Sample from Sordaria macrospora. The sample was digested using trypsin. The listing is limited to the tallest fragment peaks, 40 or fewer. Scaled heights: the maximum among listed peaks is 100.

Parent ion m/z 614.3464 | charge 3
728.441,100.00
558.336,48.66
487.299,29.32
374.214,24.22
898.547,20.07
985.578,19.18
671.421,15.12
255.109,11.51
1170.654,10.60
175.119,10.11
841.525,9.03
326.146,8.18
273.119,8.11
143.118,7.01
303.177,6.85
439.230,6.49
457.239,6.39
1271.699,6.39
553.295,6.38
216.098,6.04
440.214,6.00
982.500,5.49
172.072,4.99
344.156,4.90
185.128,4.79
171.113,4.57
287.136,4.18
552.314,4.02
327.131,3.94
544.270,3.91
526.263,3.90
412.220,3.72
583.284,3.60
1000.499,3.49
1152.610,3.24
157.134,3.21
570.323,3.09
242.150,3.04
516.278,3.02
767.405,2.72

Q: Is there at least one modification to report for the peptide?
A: Negative.

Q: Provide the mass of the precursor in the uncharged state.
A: A neutral mass of 1840.017 Da follows from (m/z − 1.00728) × 3.

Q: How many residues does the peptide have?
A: The peptide has 20 residues.

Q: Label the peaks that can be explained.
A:
728.441,y7
558.336,y5
487.299,y4
374.214,y3
898.547,y9
985.578,y10
671.421,y6
255.109,b3-H2O
1170.654,y13
175.119,y1
841.525,y8
326.146,b4-H2O
273.119,b3
143.118,int. GI-CO
303.177,y2
439.230,b5-H2O
457.239,b5
1271.699,y14
553.295,b6-NH3
216.098,int. NT
440.214,b5-NH3
982.500,b12-H2O
172.072,b2
344.156,b4
185.128,int. AL
171.113,int. GI
287.136,int. NTA
552.314,b6-H2O
327.131,b4-NH3
1000.499,b12
1152.610,b14-H2O
157.134,int. AL-CO
570.323,b6
242.150,int. GLA
767.405,b9-H2O

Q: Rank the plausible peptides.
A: GNTALITGGASGIGLALAQR
Chance of being right: 0.99
Alternative assignments: nothing close

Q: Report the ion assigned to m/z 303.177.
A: You are looking at y2 at m/z 303.177, which corresponds to the last 2 residues (QR), charge 1+.

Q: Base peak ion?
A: The annotation at m/z 728.441 is y7, which stands for the last 7 residues (GLALAQR), charge 1+.